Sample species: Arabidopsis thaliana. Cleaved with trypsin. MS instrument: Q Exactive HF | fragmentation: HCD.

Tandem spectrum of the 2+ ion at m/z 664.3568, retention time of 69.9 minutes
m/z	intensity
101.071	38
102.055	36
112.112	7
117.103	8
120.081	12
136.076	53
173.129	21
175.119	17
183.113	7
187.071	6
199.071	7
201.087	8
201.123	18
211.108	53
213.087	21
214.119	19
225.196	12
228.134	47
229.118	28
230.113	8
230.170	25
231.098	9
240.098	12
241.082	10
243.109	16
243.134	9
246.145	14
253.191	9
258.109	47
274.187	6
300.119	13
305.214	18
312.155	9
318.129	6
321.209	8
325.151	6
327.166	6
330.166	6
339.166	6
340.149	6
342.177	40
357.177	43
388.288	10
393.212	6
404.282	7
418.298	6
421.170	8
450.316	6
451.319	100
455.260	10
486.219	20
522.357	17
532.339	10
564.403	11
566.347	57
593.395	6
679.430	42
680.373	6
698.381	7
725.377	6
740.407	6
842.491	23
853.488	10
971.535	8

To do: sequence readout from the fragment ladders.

The precursor appears at m/z 664.3568 with charge 2+; its neutral mass is 1326.699 Da.

y series, C-terminal end first, starting from the mass of water plus a proton (19.018):
y1 451.319: +432.301 = K(+304.21)
y2 566.347: +115.028 = D
y3 679.430: +113.083 = L/I
y4 842.491: +163.061 = Y
y5 971.535: +129.044 = E
What is left from the last y ion to MH+: 356.17 = a stretch of undetermined residues

b ladder, starting at 1.007 for a proton, read from the N-terminus:
b2 229.118: +228.111 = possibly D + L/I, or E + V, or M + P (order not shown)
b3 357.177: +128.059 = Q
b4 486.219: +129.042 = E

Together the steps give (228.111 Da)QEYLDK(tmtpro), with each open stretch written as its mass. Any L could be I.

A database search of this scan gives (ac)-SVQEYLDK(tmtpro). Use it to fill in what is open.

228.111 Da is (ac)-SV, whose residues add up to 228.111.
The whole peptide comes to 1326.699 Da, against 1326.699 measured.

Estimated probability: 0.99
Peak labels:
* 101.071 = immonium Q
* 102.055 = a_1+
* 136.076 = immonium Y
* 201.123 = a_2+
* 211.108 = b_2-H2O+
* 228.134 = internal-VQ
* 229.118 = b_2+
* 230.113 = internal-QE-CO
* 240.098 = internal-QE-H2O
* 258.109 = internal-QE
* 305.214 = intact tag
* 339.166 = b_3-H2O+
* 340.149 = b_3-NH3+
* 357.177 = b_3+
* 421.170 = internal-QEY
* 451.319 = y_1+
* 486.219 = b_4+
* 566.347 = y_2+
* 679.430 = y_3+
* 842.491 = y_4+
* 971.535 = y_5+